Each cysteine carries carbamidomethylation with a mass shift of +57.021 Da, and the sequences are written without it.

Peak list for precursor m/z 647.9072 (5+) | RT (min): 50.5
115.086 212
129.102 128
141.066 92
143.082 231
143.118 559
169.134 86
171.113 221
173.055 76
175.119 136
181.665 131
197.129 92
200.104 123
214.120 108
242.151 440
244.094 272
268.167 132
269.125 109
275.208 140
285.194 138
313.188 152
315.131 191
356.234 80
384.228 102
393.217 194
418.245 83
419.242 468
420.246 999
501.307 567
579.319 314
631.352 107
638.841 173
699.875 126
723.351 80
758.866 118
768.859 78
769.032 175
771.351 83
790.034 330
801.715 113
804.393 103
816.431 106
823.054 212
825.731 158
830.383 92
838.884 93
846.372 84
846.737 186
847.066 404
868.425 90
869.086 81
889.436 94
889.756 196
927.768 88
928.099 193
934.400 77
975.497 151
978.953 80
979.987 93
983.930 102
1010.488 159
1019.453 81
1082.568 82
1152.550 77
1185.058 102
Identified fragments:
y4: 501.307
a2: 143.118
b3: 242.151
y24+++ isotope: 847.066
y22+++: 790.034
internal ADG: 244.094
b2: 171.113
y23+++: 823.054
y27+++ isotope: 928.099
internal AADG: 315.131
y24+++: 846.737
b4: 313.188
y8: 975.497
y2: 275.208
a4: 285.194
y1-H2O: 129.102
internal GAA: 200.104
internal AAA: 214.120
b5: 384.228
y27+++: 927.768
a5: 356.234
y18++: 978.953
Interpretation: GLAAAADGAAVGCGHAGDGNVHM[Oxidation]AIACKDPEKK (0.90)
Modifications: oxidation on M23
Molecular formula: C132H215N43O46S3
Calculated mass: 3234.4969 Da
Mass error: +0.9 ppm
Source protein: Uncharacterized FAD-linked oxidoreductase Rv2280 (Rv2280, P9WIT1)
Protein's organism: Mycobacterium tuberculosis
Measured neutral mass: 3234.500 Da

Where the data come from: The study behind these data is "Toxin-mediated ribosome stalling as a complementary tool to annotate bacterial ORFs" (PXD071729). The sample was prepared from Mycobacterium tuberculosis H37Rv. enzyme=trypsin. MS instrument: Orbitrap Eclipse.